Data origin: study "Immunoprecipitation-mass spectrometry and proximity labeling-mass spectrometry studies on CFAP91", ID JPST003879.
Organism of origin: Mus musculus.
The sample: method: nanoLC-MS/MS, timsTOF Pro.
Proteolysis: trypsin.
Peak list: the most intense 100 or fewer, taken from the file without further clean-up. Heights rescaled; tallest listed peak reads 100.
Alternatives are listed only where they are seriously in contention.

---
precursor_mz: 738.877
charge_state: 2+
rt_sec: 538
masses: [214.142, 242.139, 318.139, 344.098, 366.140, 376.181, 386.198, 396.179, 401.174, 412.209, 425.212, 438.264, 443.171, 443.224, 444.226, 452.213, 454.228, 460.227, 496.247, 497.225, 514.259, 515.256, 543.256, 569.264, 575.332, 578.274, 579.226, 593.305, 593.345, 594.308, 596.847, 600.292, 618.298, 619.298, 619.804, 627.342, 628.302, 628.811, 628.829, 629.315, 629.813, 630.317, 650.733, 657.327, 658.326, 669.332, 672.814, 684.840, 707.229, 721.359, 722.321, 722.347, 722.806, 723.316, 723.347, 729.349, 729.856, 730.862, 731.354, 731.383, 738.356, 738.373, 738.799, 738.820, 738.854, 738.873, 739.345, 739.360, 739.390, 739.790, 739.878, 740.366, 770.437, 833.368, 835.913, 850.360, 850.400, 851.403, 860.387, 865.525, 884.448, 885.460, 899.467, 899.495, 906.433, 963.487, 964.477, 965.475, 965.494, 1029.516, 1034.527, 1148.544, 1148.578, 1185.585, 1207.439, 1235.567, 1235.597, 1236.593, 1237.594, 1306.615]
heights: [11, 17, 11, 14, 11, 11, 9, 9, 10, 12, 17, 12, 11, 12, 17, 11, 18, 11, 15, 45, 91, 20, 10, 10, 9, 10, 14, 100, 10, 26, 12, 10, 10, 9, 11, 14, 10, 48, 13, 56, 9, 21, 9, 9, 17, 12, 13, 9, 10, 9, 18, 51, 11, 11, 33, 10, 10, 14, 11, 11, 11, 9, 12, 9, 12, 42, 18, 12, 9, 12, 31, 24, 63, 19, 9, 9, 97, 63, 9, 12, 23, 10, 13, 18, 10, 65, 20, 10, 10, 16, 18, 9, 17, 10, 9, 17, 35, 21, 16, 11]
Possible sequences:
1. (cam)-LASNALQEPSSFR, probability 85%
2. something unlisted, probability 15%
Modified residues: carbamidomethylation on the N-terminus
Molecular formula: C63H101N19O22
Monoisotopic mass: 1475.7369 Da
Bonds covered: 9 of 12
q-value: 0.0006
Protein: 3'-5' RNA helicase YTHDC2 (Ythdc2, B2RR83)
Location: 1084-1096
Organism: Mus musculus
Neutral mass: 1475.739 Da
Residues the ladder does not order: S10-R13
What each peak is: 425.212 b4-H2O, 443.224 b4, 496.247 y4, 497.225 b5-NH3, 514.259 b5, 593.305 y5, 594.308 y5 13C, 618.298 y11^2+, 627.342 b6, 722.347 y6, 723.347 y6 13C, 738.873 prec^2+, 833.368 y7-NH3, 850.400 y7, 851.403 y7 13C, 884.448 b8, 963.487 y8, 964.477 b9-NH3, 965.475 b9-NH3 13C, 1034.527 y9, 1148.578 y10, 1235.597 y11, 1236.593 y11 13C, 1237.594 y11 13C2, 1306.615 y12